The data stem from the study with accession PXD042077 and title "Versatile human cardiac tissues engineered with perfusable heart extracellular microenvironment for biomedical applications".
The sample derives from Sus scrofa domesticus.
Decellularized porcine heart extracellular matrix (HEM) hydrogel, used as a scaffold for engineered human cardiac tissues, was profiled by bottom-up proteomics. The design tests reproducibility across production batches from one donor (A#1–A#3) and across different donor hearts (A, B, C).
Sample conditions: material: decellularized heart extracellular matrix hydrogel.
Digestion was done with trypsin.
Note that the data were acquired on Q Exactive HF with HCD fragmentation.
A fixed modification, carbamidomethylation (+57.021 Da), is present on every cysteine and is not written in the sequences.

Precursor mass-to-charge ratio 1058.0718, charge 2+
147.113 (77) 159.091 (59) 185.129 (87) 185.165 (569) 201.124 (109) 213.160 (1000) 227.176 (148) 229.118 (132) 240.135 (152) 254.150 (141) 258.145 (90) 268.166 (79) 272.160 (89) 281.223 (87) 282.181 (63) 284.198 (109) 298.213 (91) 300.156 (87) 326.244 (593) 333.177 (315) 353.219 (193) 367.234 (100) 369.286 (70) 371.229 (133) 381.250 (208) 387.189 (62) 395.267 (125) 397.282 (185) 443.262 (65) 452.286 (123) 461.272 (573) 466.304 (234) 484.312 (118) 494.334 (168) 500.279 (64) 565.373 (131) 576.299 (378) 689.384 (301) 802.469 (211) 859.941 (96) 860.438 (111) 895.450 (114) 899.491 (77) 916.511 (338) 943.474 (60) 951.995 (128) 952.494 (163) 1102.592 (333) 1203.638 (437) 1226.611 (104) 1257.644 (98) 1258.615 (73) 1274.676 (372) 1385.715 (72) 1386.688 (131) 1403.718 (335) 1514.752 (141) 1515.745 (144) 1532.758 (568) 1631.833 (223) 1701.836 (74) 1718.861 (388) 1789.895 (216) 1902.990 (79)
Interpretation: VLLASVEEATWNLLDKGEK (prob. 99%)
Calculated mass: 2114.1259 Da
Explained intensity: 86%
Bond coverage: 16 of 18
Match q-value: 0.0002
Residues the ladder does not order: V1-L2, G17-E18
Matched peaks:
147.113,y1
159.091,Imm-W
185.129,int. LA
185.165,a2
201.124,int. VE-CO
213.160,b2
227.176,int. LL
229.118,int. VE
254.150,int. LAS-H2O
258.145,y2-H2O
272.160,int. LAS
298.213,int. LLA
326.244,b3
333.177,y3
369.286,a4
371.229,int. LASV
387.189,int. ASVE
397.282,b4
443.262,y4-H2O
461.272,y4
466.304,b5-H2O
484.312,b5
565.373,b6-H2O
576.299,y5
689.384,y6
802.469,y7
859.941,y15 2+
860.438,y15 2+ isotope
895.450,y16 2+
899.491,y8-NH3
916.511,y8
943.474,y17-NH3 2+
951.995,y17 2+
952.494,y17 2+ isotope
1102.592,y9
1203.638,y10
1257.644,y11-NH3
1274.676,y11
1385.715,y12-H2O
1386.688,y12-NH3
1403.718,y12
1514.752,y13-H2O
1515.745,y13-NH3
1532.758,y13
1631.833,y14
1701.836,y15-NH3
1718.861,y15
1789.895,y16
1902.990,y17